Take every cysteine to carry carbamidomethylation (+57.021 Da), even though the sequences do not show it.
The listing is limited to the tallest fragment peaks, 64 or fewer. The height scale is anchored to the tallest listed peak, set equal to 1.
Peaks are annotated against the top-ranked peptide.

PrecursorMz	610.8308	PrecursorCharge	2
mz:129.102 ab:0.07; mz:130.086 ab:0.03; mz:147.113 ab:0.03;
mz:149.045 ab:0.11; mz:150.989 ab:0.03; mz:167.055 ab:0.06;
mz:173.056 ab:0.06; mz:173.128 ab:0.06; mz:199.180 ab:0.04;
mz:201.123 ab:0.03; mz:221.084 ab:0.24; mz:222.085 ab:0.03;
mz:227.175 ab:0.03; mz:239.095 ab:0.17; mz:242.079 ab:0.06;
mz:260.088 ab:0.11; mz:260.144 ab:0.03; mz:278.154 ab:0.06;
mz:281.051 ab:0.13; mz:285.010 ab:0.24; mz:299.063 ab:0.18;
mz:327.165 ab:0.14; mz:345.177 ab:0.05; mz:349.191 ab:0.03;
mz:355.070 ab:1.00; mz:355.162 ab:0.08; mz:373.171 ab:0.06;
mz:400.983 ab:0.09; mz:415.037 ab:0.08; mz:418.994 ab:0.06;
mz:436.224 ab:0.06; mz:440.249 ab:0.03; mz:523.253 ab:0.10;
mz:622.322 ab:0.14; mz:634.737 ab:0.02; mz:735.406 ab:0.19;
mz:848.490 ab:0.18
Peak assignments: 147.113 y1 +K, 278.154 y2 +M, 349.191 y3 +A, 436.224 y4 +S, 523.253 y5 +S, 622.322 y6 +V, 735.406 y7 +L, 848.490 y8 +I, 173.056 b2 +GD, 260.088 b3 +S, 373.171 b4 +I, 129.102 y1-H2O, 130.086 y1-NH3, 260.144 y2-H2O, 242.079 b3-H2O, 355.162 b4-H2O, 345.177 a4
Potential peptides:
- GDSIILVSSAMK | 99%
Modified residues: none | Chemical formula: C52H93N13O18S | Monoisotopic mass: 1219.6482 Da | Error: -1.0 ppm | Intensity explained: 33% | Backbone bonds with an ion: 10 of 11 | Residues whose order the peaks leave open: G1-D2

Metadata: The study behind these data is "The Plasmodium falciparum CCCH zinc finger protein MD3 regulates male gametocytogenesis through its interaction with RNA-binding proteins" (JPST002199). Sample details: organism: Plasmodium falciparum. Digestion was done with trypsin. The fragmentation method was HCD.